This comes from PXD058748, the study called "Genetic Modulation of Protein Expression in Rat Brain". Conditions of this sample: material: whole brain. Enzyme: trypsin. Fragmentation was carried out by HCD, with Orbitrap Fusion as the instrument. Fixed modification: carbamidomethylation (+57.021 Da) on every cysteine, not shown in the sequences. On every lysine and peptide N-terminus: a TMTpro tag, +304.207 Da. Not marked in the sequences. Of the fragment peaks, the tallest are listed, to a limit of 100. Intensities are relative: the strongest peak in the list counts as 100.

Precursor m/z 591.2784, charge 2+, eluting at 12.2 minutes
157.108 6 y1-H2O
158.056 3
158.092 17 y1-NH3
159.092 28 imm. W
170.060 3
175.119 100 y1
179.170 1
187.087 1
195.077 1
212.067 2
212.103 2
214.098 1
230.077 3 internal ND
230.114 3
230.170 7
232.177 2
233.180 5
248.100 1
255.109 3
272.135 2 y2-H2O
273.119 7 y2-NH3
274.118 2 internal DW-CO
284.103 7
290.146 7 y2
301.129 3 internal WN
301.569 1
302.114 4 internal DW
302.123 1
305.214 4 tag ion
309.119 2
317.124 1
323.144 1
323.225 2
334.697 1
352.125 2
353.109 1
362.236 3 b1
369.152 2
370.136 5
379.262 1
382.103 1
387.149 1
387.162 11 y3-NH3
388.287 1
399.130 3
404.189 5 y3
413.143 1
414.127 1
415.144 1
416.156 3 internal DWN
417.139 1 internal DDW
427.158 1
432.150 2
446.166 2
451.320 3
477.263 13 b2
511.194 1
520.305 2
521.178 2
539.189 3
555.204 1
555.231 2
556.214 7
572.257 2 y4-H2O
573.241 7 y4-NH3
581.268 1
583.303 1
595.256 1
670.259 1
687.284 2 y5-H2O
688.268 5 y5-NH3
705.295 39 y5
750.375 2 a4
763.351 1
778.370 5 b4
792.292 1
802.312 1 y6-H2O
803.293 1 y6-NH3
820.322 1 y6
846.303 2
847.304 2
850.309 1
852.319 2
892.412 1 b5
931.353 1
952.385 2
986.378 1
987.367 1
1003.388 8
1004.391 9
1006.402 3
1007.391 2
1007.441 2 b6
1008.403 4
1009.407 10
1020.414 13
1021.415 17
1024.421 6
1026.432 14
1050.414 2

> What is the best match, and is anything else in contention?
GDDWNDR (prob. 0.90)

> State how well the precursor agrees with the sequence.
The error is -0.9 ppm, given a calculated m/z of 591.2790.

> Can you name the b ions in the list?
b1, b2, b4, b5 and b6.

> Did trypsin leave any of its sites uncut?
None present.

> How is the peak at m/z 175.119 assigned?
What appears at m/z 175.119 is y1, namely the last residue (R), charge 1+.